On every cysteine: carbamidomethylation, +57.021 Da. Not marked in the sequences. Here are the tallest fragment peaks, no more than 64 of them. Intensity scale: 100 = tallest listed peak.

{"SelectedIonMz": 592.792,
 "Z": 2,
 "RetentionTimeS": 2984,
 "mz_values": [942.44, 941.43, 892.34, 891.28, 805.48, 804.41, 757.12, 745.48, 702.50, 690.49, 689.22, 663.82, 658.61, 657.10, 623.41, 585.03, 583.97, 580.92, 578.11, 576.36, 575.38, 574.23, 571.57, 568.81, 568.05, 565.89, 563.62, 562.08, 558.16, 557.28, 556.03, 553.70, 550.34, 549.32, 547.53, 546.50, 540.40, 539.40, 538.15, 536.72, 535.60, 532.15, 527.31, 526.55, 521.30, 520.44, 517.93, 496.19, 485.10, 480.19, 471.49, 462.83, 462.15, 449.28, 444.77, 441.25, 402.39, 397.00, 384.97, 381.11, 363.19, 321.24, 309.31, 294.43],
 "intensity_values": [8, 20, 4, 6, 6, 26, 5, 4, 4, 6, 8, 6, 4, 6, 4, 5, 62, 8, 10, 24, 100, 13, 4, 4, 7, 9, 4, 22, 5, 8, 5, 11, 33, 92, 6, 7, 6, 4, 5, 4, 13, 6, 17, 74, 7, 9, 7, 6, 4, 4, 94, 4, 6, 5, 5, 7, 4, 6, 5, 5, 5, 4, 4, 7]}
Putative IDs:
* DQHDTFFLR(+6.02) (secure)
PTMs: a heavy SILAC label on R9
Monoisotopic mass: 1183.5718 Da
Explained intensity: 30%
Bond coverage: 6 of 8
From protein: Phenylalanine--tRNA ligase alpha subunit (Farsa, Q8C0C7)
Protein positions: 272-280
Stretches of unproven order: T5-F6, L8-R9
Assigned peaks: 441.25 = y3, 804.41 = y6, 941.43 = y7, 471.49 = y7(2+), 535.60 = y8(2+), 381.11 = b3, 496.19 = b4, 891.28 = b7, 363.19 = b3-H2O, 583.97 = p-H2O(2+), 805.48 = y6 M+1, 892.34 = b7 M+1, 942.44 = y7 M+1

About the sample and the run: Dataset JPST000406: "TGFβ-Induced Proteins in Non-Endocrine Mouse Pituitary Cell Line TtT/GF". This sample is of Mus musculus origin. Sample conditions: strain: TtT/GF; material: cultured cells; silac mix: vehicle (light) and TGFβ (heavy); fraction: fraction 7. Enzyme used for proteolysis: trypsin. The peptides were measured on LTQ Orbitrap. Low-resolution MS/MS; allow 0.5 m/z on fragment masses.